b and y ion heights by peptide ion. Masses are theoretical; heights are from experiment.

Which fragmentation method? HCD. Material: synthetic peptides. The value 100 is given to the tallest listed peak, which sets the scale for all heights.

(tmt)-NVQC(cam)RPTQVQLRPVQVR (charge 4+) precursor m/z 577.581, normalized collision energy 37
175.119[45] (y1+)
274.187[4] (y2+)
299.687[5] (y5++)
344.213[16] (b1+)
377.738[2] (y6++)
402.246[7] (y3+)
434.280[2] (y7++)
443.282[23] (b2+)
444.240[23] (b5++)
498.309[2] (y8++)
501.314[5] (y4+)
526.318[2] (y13+++)
543.290[9] (b7++)
547.843[6] (y9++)
570.653[22] (b12+++)
571.340[32] (b3+)
579.662[4] (y14+++)
598.367[68] (y5+)
607.319[41] (b8++)
611.873[12] (y10++)
622.348[6] (y15+++)
636.026[20] (b14+++)
655.371[8] (y16+++)
656.853[27] (b9++)
662.396[15] (y11++)
678.712[32] (b15+++)
710.923[100] (y12++)
711.735[17] (b16+++)
720.883[31] (b10++)
731.371[7] (b4+)
777.425[8] (b11++)

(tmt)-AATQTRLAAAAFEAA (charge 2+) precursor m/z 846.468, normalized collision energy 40
161.092[28] (y2+)
301.207[96] (b1+)
372.244[53] (b2+)
473.292[44] (b3+)
486.295[10] (b7++)
521.814[26] (b8++)
557.333[52] (b9++)
592.851[100] (b10++)
601.351[85] (b4+)
628.370[82] (b11++)
701.904[46] (b12++)
702.398[67] (b5+)
766.425[43] (b13++)
858.500[8] (b6+)
990.537[7] (y10+)
1042.621[5] (b8+)
1091.584[6] (y11+)
1184.695[8] (b10+)
1255.732[12] (b11+)
1320.691[9] (y13+)
1391.728[14] (y14+)

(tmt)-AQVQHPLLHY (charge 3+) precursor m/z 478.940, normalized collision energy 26
182.081[14] (y1+)
301.207[2] (b1+)
319.140[24] (y2+)
321.684[10] (y5++)
390.214[7] (y6++)
397.230[36] (b5++)
429.266[27] (b2+)
432.224[7] (y3+)
445.756[5] (b6++)
502.298[48] (b7++)
528.334[30] (b3+)
558.840[100] (b8++)
627.369[24] (b9++)
642.361[78] (y5+)
656.393[90] (b4+)
779.420[13] (y6+)
793.452[21] (b5+)
907.478[1] (y7+)
1003.589[1] (b7+)
1116.673[4] (b8+)

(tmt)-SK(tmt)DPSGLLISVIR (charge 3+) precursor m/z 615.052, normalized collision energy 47
175.119[40] (y1+)
288.203[6] (y2+)
317.202[7] (b1+)
337.734[5] (b2++)
387.271[3] (y3+)
395.247[100] (b3++)
443.774[2] (b4++)
474.303[9] (y4+)
487.290[6] (b5++)
515.800[35] (b6++)
572.342[44] (b7++)
587.388[8] (y5+)
628.884[24] (b8++)
674.460[1] (b2+)
685.426[4] (b9++)
700.472[7] (y6+)
728.942[1] (b10++)
789.487[7] (b3+)
813.556[2] (y7+)
870.577[5] (y8+)
957.609[4] (y9+)
1030.593[2] (b6+)
1054.662[62] (y10+)
1143.677[2] (b7+)
1169.689[2] (y11+)
1256.761[1] (b8+)

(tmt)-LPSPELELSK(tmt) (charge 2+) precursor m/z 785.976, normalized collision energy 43
343.254[100] (b1+)
376.276[30] (y1+)
440.307[6] (b2+)
463.308[38] (y2+)
522.811[2] (y7++)
527.339[9] (b3+)
576.392[26] (y3+)
705.434[15] (y4+)
753.434[5] (b5+)
818.518[11] (y5+)
866.518[2] (b6+)
947.561[2] (y6+)
995.561[4] (b7+)
1044.614[11] (y7+)
1131.646[3] (y8+)
1228.699[12] (y9+)

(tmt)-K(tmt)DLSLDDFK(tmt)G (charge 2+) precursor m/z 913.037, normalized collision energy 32
433.297[21] (y2+)
565.845[6] (b6++)
580.366[100] (y3+)
587.428[27] (b1+)
623.358[12] (b7++)
695.393[48] (y4+)
702.455[68] (b2+)
810.419[11] (y5+)
815.539[12] (b3+)
875.521[26] (b9++)
902.571[10] (b4+)
923.504[6] (y6+)
1010.536[10] (y7+)
1015.655[6] (b5+)
1123.620[22] (y8+)
1130.682[31] (b6+)
1238.647[12] (y9+)
1245.709[45] (b7+)
1392.777[4] (b8+)

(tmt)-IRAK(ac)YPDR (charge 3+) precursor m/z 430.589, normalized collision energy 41
175.119[100] (y1+)
194.103[4] (y3++)
250.181[8] (b2++)
285.700[2] (b3++)
290.146[9] (y2+)
343.254[13] (b1+)
370.753[20] (b4++)
387.199[51] (y3+)
452.284[9] (b5++)
474.257[2] (y7++)
499.355[1] (b2+)
500.811[2] (b6++)
550.262[20] (y4+)
558.324[9] (b7++)
570.393[59] (b3+)
720.367[4] (y5+)
740.498[3] (b4+)
791.405[8] (y6+)
903.561[1] (b5+)

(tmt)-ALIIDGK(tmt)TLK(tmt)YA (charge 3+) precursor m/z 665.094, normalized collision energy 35
301.207[20] (b1+)
414.291[20] (b2+)
527.375[18] (b3+)
585.387[6] (b7++)
591.387[2] (y6++)
610.376[7] (y3+)
619.897[100] (y7++)
635.910[4] (b8++)
640.460[8] (b4+)
677.411[8] (y8++)
692.452[5] (b9++)
723.460[4] (y4+)
733.953[12] (y9++)
755.486[43] (b5+)
790.495[10] (y10++)
812.508[1] (b6+)
824.508[5] (y5+)
847.037[12] (y11++)
1238.787[2] (y7+)
1353.814[1] (y8+)

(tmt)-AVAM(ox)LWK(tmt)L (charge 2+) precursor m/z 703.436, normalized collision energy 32
301.207[99] (b1+)
394.765[1] (y4++)
400.276[98] (b2+)
471.313[63] (b3+)
489.360[62] (y2+)
553.336[2] (y7++)
618.348[30] (b4+)
637.888[100] (b7++)
675.439[71] (y3+)
731.432[30] (b5+)
788.523[39] (y4+)
917.512[17] (b6+)
935.559[14] (y5+)
1006.596[32] (y6+)
1105.664[20] (y7+)

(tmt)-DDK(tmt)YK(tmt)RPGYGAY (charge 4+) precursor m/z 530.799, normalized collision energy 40
182.081[100] (y1+)
253.118[16] (y2+)
310.140[3] (y3+)
345.197[34] (b1+)
409.245[15] (b3++)
446.606[19] (b5+++)
460.224[48] (b2+)
473.203[1] (y4+)
490.776[8] (b4++)
498.640[10] (b6+++)
549.998[3] (b8+++)
554.324[40] (y10+++)
570.822[3] (y8++)
592.666[22] (y11+++)
604.352[10] (b9+++)
623.359[16] (b10+++)
627.277[11] (y6+)
647.038[7] (b11+++)
652.353[3] (y9++)
669.405[5] (b5++)
783.378[3] (y7+)

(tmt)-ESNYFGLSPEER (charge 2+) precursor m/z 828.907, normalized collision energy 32
175.119[92] (y1+)
304.162[100] (y2+)
359.213[66] (b1+)
433.204[2] (y3+)
446.245[23] (b2+)
530.257[39] (y4+)
560.288[44] (b3+)
617.289[28] (y5+)
723.351[64] (b4+)
730.373[9] (y6+)
787.394[42] (y7+)
870.419[47] (b5+)
927.441[64] (b6+)
934.463[45] (y8+)
1040.525[73] (b7+)
1097.526[30] (y9+)
1127.557[81] (b8+)
1211.569[22] (y10+)
1298.601[69] (y11+)
1353.652[32] (b10+)
1482.695[33] (b11+)

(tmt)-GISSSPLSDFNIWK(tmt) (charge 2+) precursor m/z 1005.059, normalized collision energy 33
287.192[32] (b1+)
376.276[96] (y1+)
400.276[56] (b2+)
487.308[33] (b3+)
562.355[100] (y2+)
574.340[36] (b4+)
661.372[67] (b5+)
674.877[4] (y9++)
675.439[20] (y3+)
758.425[1] (b6+)
789.482[15] (y4+)
871.509[17] (b7+)
936.550[43] (y5+)
958.541[8] (b8+)
1051.577[9] (y6+)
1073.568[37] (b9+)
1138.609[11] (y7+)
1220.636[6] (b10+)
1251.693[2] (y8+)
1334.679[17] (b11+)
1348.746[24] (y9+)
1435.778[5] (y10+)
1447.763[12] (b12+)
1522.810[3] (y11+)
1609.842[5] (y12+)
1633.842[3] (b13+)